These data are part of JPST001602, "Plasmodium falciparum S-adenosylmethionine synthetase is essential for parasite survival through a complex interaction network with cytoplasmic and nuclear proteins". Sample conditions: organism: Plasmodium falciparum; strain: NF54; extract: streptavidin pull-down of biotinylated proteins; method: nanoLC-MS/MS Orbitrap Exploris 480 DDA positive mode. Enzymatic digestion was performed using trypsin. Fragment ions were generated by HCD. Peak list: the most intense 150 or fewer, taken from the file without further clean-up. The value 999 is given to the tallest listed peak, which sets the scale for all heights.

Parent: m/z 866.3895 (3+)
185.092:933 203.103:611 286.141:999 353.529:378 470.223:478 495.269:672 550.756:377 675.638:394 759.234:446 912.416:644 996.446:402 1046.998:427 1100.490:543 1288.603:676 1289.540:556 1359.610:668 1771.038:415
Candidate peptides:
1. TTTTTTTTNDAEASTSTSSENPNHK, 0.60
2. something else, 0.40
Neutral mass: 2596.147 Da
Assignments: 185.092 b2-H2O+, 203.103 b2+, 286.141 b3-H2O+, 495.269 y4+, 550.756 y10++, 912.416 y8+, 996.446 y9-NH3+, 1100.490 y10+, 1359.610 y13+